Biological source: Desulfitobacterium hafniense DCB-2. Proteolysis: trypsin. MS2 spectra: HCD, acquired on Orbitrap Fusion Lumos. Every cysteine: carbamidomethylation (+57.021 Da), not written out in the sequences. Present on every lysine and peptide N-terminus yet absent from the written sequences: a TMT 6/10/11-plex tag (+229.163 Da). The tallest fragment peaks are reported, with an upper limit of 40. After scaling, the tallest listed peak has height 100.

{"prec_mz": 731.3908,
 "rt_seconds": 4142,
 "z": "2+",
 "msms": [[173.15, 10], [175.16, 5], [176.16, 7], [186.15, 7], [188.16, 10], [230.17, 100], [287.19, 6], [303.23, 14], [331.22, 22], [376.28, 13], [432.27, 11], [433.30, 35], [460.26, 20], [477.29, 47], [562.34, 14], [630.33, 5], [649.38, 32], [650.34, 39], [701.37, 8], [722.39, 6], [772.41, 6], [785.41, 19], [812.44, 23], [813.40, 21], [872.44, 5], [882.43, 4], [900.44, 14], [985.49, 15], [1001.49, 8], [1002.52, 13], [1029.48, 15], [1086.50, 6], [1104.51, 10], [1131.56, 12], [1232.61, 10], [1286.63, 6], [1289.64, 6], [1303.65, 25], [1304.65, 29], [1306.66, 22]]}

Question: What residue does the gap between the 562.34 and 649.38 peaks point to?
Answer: Observed difference: 87.04. Matching residue: serine (S). Residue mass: 87.03.

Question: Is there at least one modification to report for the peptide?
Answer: Yes, list oxidation to kynurenine on W3.

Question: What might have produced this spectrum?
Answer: TEW[Trp->Kynurenin]YSEGK (90%)

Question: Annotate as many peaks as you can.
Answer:
376.28,y1 +K
433.30,y2 +G
562.34,y3 +E
649.38,y4 +S
812.44,y5 +Y
1002.52,y6 +W[Trp->Kynurenin]
1131.56,y7 +E
331.22,b1 +T
460.26,b2 +E
650.34,b3 +W[Trp->Kynurenin]
813.40,b4 +Y
900.44,b5 +S
1029.48,b6 +E
1086.50,b7 +G
985.49,y6-NH3
882.43,b5-H2O
303.23,a1
432.27,a2
785.41,a4
872.44,a5
1001.49,a6
722.39,precursor-H2O++
230.17,whole tag